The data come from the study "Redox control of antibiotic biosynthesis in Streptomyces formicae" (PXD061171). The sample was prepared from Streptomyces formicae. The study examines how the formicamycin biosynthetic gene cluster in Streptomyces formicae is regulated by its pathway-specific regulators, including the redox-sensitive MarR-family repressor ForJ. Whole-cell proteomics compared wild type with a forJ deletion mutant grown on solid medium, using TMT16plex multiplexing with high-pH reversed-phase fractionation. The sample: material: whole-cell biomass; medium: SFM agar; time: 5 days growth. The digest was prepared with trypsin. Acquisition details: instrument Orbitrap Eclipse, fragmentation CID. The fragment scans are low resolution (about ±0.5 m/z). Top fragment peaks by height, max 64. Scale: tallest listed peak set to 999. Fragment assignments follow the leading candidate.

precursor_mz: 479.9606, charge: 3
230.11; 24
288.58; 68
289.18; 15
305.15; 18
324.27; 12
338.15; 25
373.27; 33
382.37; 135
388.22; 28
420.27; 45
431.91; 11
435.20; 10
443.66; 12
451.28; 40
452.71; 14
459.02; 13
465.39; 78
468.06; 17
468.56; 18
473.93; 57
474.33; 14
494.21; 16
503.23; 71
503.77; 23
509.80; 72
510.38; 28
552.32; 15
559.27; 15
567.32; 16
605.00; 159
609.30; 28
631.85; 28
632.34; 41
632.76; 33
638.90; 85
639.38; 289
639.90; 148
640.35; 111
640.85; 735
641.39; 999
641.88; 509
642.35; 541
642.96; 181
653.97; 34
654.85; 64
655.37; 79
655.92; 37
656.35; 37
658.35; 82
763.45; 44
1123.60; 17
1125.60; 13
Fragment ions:
* 288.58 = b(2)²⁺
* 338.15 = b(3)²⁺
* 373.27 = y(5)-H2O²⁺
* 382.37 = y(5)²⁺
* 420.27 = b(1)
* 451.28 = y(1)
* 509.80 = y(7)²⁺
* 609.30 = y(3)
* 658.35 = b(3)-NH3
* 763.45 = y(5)
Best match: [TMTpro]-DRVPGGTK[TMTpro], 0.90
PTMs: a TMTpro tag on the N-terminus and a TMTpro tag on K8; Bond coverage: 5 of 7; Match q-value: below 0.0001; From protein: Alkaline shock protein 23 (KY5_1753c, A0A291Q4V4); Location: 77-84; Organism: Streptomyces formicae; Neutral mass: 1436.860 Da